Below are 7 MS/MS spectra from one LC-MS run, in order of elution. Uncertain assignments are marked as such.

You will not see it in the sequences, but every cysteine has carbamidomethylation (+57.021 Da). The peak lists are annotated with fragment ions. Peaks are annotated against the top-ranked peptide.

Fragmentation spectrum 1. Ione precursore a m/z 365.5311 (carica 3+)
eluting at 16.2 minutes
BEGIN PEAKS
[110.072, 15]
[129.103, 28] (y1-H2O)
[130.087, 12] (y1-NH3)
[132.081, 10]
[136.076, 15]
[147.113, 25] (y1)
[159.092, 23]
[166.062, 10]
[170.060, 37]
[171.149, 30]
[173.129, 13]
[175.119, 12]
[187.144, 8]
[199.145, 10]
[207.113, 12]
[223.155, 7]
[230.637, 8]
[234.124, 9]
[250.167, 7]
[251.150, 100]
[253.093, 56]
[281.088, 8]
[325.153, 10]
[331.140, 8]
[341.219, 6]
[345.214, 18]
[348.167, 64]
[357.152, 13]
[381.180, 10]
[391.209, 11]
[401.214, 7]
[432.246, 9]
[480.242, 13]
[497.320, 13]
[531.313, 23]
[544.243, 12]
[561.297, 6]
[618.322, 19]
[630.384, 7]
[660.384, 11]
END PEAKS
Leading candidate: KLEVTEM[Oxidation]TK
Certainty: 60%

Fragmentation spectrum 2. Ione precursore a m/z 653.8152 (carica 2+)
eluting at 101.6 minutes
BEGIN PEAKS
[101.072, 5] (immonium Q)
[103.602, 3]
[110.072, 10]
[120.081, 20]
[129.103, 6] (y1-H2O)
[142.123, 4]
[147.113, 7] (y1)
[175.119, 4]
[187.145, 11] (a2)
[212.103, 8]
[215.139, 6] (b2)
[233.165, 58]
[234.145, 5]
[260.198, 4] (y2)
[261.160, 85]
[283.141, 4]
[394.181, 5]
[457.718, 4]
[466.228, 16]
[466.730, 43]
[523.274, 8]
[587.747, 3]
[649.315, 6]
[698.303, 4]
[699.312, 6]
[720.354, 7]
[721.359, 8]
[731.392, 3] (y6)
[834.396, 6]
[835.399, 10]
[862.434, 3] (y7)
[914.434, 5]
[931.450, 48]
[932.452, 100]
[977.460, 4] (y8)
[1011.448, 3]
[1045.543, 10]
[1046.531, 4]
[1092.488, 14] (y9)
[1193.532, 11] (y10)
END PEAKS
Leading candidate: ITDDMDQVELK
Certainty: 90%
Modifications: none
Calculated mass: 1305.6122 Da
Protein: DnaJ homolog subfamily A member 4 (DNAJA4, Q8WW22)
Protein positions: 355-365
Likely interfering peptide: FLIPNASQAESK, 2+, precursor 652.85. Ions: y2 234.145, b2 261.160, y6 649.315, y7 720.354, y8 834.396, y9 931.450

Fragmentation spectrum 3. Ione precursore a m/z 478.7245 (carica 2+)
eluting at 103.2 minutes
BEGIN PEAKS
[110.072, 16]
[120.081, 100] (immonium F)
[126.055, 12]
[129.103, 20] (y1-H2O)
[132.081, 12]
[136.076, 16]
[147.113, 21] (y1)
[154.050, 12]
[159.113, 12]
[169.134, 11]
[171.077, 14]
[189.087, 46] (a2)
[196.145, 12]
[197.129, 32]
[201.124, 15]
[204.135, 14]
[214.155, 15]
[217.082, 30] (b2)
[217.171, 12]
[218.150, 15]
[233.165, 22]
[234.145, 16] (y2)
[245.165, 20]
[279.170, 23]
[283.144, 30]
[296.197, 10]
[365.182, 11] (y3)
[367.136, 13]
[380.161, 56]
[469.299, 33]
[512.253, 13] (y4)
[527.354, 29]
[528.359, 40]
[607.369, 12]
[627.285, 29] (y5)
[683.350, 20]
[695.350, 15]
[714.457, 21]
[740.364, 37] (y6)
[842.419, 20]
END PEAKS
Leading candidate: SELDFMSK
Certainty: 99%
Modifications: none
Calculated mass: 955.4321 Da
Protein: Titin (TTN, Q8WZ42)
Protein positions: 33147-33154

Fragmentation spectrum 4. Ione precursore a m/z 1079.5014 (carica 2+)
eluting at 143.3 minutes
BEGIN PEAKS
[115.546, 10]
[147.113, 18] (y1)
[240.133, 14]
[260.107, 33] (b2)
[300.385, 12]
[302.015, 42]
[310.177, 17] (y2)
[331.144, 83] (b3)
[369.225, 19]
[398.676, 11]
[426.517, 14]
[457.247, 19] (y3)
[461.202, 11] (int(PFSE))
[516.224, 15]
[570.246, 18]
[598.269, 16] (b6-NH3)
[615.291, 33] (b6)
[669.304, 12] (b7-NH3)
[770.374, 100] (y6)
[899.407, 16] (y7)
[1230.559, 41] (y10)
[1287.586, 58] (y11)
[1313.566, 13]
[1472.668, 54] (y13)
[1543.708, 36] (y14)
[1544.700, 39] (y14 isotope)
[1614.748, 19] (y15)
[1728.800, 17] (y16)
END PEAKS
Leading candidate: VCAVNAAGQGPFSEPSEFYK
Certainty: 99%
Modifications: only the fixed ones
Calculated mass: 2156.9837 Da
Protein: Titin (TTN, Q8WZ42)
Protein positions: 28067-28086

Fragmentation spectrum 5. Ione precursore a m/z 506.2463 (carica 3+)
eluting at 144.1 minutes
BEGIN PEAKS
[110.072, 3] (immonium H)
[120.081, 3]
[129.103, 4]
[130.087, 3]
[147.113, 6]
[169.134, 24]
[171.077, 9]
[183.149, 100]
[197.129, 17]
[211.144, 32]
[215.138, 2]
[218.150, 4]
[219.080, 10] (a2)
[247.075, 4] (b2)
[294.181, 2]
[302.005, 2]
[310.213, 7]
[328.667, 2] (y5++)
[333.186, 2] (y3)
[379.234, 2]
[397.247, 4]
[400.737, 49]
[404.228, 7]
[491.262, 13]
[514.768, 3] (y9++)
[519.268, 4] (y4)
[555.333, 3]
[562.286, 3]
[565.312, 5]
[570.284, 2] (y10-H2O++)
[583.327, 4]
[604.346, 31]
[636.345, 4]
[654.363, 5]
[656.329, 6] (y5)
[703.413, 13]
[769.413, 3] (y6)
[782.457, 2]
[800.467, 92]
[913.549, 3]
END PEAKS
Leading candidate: DMLESTAIHWASR
Certainty: 90%
Modifications: none
Calculated mass: 1515.7140 Da
Protein: Ankyrin repeat domain-containing protein 1 (ANKRD1, Q15327)
Protein positions: 183-195

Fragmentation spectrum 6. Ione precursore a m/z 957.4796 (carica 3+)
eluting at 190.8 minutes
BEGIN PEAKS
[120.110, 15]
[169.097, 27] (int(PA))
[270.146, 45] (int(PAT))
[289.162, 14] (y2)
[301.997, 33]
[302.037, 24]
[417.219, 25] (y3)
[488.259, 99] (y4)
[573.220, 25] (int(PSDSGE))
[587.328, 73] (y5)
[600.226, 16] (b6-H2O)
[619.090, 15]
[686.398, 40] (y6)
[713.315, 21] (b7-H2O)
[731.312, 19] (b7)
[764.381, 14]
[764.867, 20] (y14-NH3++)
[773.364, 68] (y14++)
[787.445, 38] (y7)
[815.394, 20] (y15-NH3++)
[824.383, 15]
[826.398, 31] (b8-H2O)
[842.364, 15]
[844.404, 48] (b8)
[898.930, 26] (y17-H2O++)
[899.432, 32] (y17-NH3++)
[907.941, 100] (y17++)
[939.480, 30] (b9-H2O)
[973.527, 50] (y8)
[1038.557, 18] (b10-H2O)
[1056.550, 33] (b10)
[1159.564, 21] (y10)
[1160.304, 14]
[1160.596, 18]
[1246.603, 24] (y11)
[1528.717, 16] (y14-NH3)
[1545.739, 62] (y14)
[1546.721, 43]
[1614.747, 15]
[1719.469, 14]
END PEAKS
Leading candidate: EDGTQSLIIVPATPSDSGEWTVVAQNR
Certainty: 99%
Modifications: none
Calculated mass: 2869.4094 Da
Protein: Titin (TTN, Q8WZ42)
Protein positions: 1509-1535

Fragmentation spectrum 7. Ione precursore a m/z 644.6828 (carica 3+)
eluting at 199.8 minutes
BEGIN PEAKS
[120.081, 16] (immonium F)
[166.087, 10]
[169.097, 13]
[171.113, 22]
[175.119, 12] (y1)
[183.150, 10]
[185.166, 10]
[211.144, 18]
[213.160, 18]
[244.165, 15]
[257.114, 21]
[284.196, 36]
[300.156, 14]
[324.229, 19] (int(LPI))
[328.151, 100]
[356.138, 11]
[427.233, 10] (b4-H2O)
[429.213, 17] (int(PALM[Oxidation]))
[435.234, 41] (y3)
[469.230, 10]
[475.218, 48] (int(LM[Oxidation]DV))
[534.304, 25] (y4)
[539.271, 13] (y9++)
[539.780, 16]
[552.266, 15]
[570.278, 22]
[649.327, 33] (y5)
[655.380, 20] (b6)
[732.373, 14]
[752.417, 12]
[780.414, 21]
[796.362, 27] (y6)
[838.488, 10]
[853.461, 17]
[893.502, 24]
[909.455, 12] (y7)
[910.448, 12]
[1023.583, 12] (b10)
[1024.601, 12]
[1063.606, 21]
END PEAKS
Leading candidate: FPSLPILSPALM[Oxidation]DVPYR
Certainty: 99%
Modifications: oxidation on M12
Calculated mass: 1931.0227 Da
Protein: Glycogen debranching enzyme (AGL, P35573)
Protein positions: 1053-1069

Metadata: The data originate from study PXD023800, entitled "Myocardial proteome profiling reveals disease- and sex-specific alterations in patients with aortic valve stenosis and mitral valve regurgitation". Sample source (organism): Homo sapiens. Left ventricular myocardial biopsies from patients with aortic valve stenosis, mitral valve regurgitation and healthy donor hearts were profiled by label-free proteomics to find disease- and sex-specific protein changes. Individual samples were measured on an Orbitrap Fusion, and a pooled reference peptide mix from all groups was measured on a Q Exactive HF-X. Sample details: run type: pooled QC; method: Q Exactive HF-X, label-free data-dependent acquisition, unfractionated. Peptides were generated by digestion with trypsin. Precursor fragmentation: HCD.